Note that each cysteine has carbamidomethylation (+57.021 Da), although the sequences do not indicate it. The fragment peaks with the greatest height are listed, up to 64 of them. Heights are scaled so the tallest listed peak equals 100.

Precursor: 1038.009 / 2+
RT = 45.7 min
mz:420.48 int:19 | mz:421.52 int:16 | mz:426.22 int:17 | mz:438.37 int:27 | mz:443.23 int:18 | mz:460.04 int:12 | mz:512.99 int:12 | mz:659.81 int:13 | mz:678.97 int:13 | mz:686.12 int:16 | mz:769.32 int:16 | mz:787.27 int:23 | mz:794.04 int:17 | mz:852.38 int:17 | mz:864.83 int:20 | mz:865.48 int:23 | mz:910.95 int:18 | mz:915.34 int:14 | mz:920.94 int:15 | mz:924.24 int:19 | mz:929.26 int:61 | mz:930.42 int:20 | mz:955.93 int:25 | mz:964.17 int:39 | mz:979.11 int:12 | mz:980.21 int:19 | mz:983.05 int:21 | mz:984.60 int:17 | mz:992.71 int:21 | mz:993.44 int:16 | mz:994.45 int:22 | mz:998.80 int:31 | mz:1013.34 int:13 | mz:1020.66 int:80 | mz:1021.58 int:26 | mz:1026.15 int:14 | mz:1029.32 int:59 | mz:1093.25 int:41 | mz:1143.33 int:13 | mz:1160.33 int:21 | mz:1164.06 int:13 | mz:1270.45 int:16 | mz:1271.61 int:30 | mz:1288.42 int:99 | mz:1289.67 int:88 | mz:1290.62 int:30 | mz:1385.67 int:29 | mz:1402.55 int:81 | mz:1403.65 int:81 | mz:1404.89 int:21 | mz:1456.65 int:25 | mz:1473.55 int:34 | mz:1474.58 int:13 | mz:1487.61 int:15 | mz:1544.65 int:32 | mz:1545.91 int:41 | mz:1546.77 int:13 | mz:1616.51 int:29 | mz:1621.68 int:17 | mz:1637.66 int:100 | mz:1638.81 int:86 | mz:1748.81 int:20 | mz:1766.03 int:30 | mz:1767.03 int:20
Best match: CSVLAAANPVYGRYDQYK
Assignment confidence: 99%
Chemical formula: C92H139N25O28S
Theoretical neutral mass: 2073.9942 Da
Bond coverage: 8 of 17
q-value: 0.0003
Neutral mass: 2074.003 Da
Order taken from the database: C1-V3, P9-Y11, G12-D15, Q16-K18
Fragment assignments: 438.37 y3, 460.04 b4, 512.99 b5-H2O, 769.32 b8-H2O, 787.27 b8, 864.83 y15++, 929.26 y7, 930.42 y7 isotope, 1029.32 parent-H2O++, 1270.45 y10-H2O, 1288.42 y10, 1402.55 y11, 1403.65 y11 isotope, 1456.65 y12-NH3, 1473.55 y12, 1474.58 y12 isotope, 1544.65 y13, 1637.66 b15, 1638.81 b15 isotope, 1748.81 b16-NH3

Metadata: Source organism: Homo sapiens. Conditions of this sample: material: cultured cells; health: colorectal cancer; mixed cell lines: SW480 (non-metastatic) and SW620 (metastatic). The digestion used trypsin. For these measurements the instrument was LTQ Orbitrap Velos. Fragment m/z values are accurate only to about 0.5.